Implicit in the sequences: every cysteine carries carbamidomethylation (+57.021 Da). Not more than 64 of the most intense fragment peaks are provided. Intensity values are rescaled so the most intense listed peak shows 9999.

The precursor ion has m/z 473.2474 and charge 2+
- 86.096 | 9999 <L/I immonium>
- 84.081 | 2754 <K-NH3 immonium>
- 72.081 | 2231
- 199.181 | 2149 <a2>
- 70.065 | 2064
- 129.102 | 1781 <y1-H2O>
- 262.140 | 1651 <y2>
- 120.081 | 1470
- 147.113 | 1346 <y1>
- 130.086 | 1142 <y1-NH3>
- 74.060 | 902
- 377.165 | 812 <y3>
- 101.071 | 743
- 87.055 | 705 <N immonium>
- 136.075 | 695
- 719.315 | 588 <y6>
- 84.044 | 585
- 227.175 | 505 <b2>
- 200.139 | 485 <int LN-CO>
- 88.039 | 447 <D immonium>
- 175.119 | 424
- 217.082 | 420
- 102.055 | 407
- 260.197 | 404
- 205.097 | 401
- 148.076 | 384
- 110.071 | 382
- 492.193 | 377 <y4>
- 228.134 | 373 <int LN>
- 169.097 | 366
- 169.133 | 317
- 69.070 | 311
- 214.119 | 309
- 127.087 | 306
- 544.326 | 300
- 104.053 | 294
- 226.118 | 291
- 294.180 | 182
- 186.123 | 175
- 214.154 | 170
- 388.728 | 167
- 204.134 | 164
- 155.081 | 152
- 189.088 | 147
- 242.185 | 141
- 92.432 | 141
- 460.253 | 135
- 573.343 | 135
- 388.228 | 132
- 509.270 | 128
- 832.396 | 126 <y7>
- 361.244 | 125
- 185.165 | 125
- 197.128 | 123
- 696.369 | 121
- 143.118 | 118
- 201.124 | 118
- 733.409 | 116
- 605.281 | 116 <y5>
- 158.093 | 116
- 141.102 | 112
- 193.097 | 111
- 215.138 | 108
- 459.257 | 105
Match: ILNLDN(+0.98)DK
Posterior probability: 0.99
Calculated monoisotopic mass: 944.4815 Da
Intensity explained: 59%
Cleavages seen: 7 of 7
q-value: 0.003
Precursor neutral mass: 944.480 Da
Order taken from the database: none

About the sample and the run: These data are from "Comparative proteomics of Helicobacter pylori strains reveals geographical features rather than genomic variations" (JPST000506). Proteolysis was carried out with trypsin.